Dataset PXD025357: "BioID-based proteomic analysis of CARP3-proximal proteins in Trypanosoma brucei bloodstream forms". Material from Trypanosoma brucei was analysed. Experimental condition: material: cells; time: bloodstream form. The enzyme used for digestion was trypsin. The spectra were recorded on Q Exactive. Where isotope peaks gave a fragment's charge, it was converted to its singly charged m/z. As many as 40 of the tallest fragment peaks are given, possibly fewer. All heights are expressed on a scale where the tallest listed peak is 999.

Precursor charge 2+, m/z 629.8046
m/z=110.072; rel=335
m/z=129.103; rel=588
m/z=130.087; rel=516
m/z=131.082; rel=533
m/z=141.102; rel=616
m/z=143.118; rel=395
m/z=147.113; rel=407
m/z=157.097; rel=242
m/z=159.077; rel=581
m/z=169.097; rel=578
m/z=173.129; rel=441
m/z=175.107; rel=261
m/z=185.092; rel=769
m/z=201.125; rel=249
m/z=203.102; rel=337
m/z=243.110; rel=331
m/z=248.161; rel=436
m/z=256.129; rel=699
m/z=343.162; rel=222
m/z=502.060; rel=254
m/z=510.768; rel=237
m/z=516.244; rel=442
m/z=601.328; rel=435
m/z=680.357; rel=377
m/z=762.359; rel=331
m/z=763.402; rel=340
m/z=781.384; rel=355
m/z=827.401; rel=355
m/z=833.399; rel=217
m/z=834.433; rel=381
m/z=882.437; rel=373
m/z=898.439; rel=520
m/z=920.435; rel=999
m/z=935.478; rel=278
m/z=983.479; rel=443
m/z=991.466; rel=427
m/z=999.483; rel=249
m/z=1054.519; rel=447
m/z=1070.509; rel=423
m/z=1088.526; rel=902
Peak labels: 129.10 is y1-H2O, 130.09 is y1-NH3, 131.08 is a2, 147.11 is y1, 159.08 is b2, 248.16 is y2, 343.16 is b4-H2O, 763.40 is y7-CH4SO, 827.40 is y7, 898.44 is y8, 999.48 is y9
Candidate sequences:
* SATTAM(ox)M(ox)TALTK (confidence 99%)
Calculated monoisotopic mass: 1257.5945 Da; Mass error: +0.1 ppm; Intensity explained: 27%; Bonds covered: 6 of 11; Residues whose order the peaks leave open: S1-A2, M6-L10